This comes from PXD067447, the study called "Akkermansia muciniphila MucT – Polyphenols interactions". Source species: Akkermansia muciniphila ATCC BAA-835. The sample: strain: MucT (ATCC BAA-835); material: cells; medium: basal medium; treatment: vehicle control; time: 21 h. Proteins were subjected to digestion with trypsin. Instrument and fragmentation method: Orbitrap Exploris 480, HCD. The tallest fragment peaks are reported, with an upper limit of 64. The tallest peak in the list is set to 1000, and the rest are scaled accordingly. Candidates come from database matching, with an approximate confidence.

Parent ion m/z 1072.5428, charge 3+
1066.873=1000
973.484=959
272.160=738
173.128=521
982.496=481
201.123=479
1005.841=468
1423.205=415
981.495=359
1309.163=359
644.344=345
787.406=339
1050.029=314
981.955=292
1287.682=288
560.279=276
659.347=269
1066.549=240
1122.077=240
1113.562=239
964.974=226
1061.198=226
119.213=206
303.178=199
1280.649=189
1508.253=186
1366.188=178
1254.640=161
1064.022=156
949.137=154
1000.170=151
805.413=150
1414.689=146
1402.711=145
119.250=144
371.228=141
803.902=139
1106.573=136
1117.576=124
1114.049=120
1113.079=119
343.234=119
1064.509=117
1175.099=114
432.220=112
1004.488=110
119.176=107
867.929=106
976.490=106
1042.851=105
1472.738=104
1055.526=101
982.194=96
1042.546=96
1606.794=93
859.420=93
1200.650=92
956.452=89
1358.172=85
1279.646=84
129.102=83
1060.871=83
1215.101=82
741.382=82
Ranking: {"TVAVNNGPNHLHGGIQGFDSKVWQVQEAGR": 0.99}
Modifications: none; Chemical formula: C140H215N45O43; Calculated mass: 3214.6020 Da; Error: +1.4 ppm; Backbone bonds with an ion: 21 of 29; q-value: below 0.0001; Source protein: Aldose 1-epimerase (Amuc_1309, B2URP8); Protein positions: 84-113; Measured neutral mass: 3214.607 Da; Stretches of unproven order: T1-V2, P8-N9, G13-I15, G17-F18, K21-V22, A28-R30
Annotated peaks: a2 = 173.13 | b2 = 201.12 | b3 = 272.16 | y3 = 303.18 | a4 = 343.23 | b4 = 371.23 | y4 = 432.22 | y5 = 560.28 | y11^2 = 644.34 | y6 = 659.35 | b15^2 = 741.38 | y7 = 787.41 | y14^2 = 803.90 | b16^2 = 805.41 | y15-NH3^2 = 859.42 | y15^2 = 867.93 | y8-NH3 = 956.45 | b19^2 = 964.97 | y8 = 973.48 | a10 = 976.49 | y18^2 = 981.50 | b10 = 1004.49 | y28^3 = 1005.84 | y19^2 = 1050.03 | y9-NH3 = 1055.53 | b21-NH3^2 = 1064.02 | parent-H2O^3 = 1066.55 | parent-NH3^3 = 1066.87 | y20^2 = 1106.57 | b22-NH3^2 = 1113.56 | b11 = 1117.58 | b22^2 = 1122.08 | y21^2 = 1175.10 | y10 = 1200.65 | b23^2 = 1215.10 | b12 = 1254.64 | y23^2 = 1280.65 | y11 = 1287.68 | y24^2 = 1309.16 | y25^2 = 1366.19 | y12 = 1402.71 | y26-NH3^2 = 1414.69 | y26^2 = 1423.21 | y27^2 = 1472.74 | y28^2 = 1508.25 | y14 = 1606.79